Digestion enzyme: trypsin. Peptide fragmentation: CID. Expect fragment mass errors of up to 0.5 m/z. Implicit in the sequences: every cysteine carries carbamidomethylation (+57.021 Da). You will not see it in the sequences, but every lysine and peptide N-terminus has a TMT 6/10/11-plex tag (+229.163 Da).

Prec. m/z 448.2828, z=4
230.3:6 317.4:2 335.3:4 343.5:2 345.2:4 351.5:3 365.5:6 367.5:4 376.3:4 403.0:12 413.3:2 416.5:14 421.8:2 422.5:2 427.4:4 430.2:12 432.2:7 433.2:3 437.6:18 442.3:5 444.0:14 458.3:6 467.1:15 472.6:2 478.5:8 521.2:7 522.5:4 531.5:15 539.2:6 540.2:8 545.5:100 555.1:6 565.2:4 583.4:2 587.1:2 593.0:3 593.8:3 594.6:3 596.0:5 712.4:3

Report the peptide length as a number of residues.
It has 9 residues.

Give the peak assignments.
467.1: y4^2
531.5: y5^2
444.0: precursor-H2O^4
403.0: y3^2
430.2: b5^2
596.0: y6^2
376.3: y1
583.4: b3-NH3

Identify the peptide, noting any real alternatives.
RLTEEQAKK [99%]